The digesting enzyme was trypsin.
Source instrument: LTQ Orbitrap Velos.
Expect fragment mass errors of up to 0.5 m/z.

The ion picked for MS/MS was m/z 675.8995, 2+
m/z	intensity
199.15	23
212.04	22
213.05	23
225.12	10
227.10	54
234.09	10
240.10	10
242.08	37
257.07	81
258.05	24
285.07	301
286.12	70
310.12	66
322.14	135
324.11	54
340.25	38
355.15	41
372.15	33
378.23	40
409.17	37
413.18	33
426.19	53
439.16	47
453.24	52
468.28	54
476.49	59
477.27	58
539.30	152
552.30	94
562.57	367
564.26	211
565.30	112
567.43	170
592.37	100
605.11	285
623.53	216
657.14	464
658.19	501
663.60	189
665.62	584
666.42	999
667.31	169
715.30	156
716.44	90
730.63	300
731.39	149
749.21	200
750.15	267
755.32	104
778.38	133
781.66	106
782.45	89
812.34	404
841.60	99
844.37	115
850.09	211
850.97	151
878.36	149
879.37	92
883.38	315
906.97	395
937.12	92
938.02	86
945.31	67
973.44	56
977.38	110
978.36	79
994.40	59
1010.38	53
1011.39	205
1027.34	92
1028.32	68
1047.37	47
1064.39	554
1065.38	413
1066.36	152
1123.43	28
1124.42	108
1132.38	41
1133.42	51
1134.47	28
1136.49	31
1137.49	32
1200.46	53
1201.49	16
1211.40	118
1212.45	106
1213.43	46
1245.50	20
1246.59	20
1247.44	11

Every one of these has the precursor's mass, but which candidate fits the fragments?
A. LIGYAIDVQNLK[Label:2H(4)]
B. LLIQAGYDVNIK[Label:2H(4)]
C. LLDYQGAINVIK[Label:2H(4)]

LLIQAGYDVNIK[Label:2H(4)], labeled B. b and y ions with a match: 8 for A, 15 for B and 5 for C.

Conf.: firm
Matched peaks:
| m/z | ion |
|---|---|
| 378.23 | y3 |
| 592.37 | y5 |
| 755.32 | y6 |
| 812.34 | y7 |
| 883.38 | y8 |
| 1011.39 | y9 |
| 1124.42 | y10 |
| 562.57 | y10++ |
| 227.10 | b2 |
| 340.25 | b3 |
| 468.28 | b4 |
| 539.30 | b5 |
| 973.44 | b9 |
| 1200.46 | b11 |
| 994.40 | y9-NH3 |
| 322.14 | b3-H2O |
| 199.15 | a2 |
| 666.42 | p-H2O++ |
| 1201.49 | b11 isotope |